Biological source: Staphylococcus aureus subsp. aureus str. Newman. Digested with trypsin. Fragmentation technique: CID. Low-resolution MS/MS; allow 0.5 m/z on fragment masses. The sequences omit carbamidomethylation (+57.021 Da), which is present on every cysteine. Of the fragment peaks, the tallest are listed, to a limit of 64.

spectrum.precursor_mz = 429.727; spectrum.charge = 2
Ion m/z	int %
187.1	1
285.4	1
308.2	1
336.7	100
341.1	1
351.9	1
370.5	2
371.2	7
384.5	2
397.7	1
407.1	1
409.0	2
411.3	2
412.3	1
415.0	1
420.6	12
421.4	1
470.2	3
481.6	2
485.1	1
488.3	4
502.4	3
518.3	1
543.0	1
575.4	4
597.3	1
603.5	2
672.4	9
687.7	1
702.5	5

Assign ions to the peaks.
336.7 is y(6)^2 | 371.2 is y(3) | 420.6 is precursor-H2O^2 | 470.2 is b(5)-H2O | 488.3 is b(5) | 575.4 is y(5) | 672.4 is y(6)

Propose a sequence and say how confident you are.
DAPGFPVR [99%]

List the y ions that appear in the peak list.
y3, y5 and y6.

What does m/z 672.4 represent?
The peak at m/z 672.4 is y(6): the last 6 residues (PGFPVR), charge 1+.

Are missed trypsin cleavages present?
No, none.